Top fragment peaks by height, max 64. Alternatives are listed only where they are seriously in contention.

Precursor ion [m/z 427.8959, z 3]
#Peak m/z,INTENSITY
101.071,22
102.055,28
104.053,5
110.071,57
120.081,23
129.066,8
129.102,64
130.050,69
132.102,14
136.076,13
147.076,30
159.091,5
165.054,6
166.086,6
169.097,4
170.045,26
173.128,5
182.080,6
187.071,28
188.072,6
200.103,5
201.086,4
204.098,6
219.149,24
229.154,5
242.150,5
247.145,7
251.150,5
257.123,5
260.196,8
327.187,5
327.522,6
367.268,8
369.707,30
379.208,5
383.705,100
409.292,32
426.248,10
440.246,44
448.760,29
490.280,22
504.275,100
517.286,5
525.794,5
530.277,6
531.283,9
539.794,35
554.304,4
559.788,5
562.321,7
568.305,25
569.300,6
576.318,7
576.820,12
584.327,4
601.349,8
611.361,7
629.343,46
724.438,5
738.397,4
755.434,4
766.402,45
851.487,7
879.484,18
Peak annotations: Imm-Q = 101.071, Imm-E = 102.055, Imm-M = 104.053, Imm-H = 110.071, y1-H2O = 129.066, y1-NH3 = 130.050, y1 = 147.076, y2-NH3 = 187.071, int QA = 200.103, y2 = 204.098, int IQ = 242.150, int HI = 251.150, y3-H2O = 257.123, int HIQ = 379.208, b6++ = 383.705, b7++ = 440.246, b8++ = 504.275, b4 = 530.277, b9-NH3++ = 531.283, b9++ = 539.794, b10-NH3++ = 559.788, b10++ = 568.305, a5 = 601.349, b5 = 629.343, b6 = 766.402, a7 = 851.487, b7 = 879.484
What it could be:
#1 MREIVHIQAGQ | 0.50
#2 MREIVHLQAGQ | 0.50
These differ only by I and L, which have the same mass.

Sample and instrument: This sample is of Homo sapiens origin. Recorded for this sample: material: prefrontal cortex, sarkosyl-insoluble filament extract; clinical group: FTLD-TDP type C; extract: sarkosyl-insoluble, chymotrypsin digest; fraction: 3. Digestion of the proteins employed chymotrypsin. The peptide ions were fragmented by HCD; the mass spectrometer was Q Exactive Plus.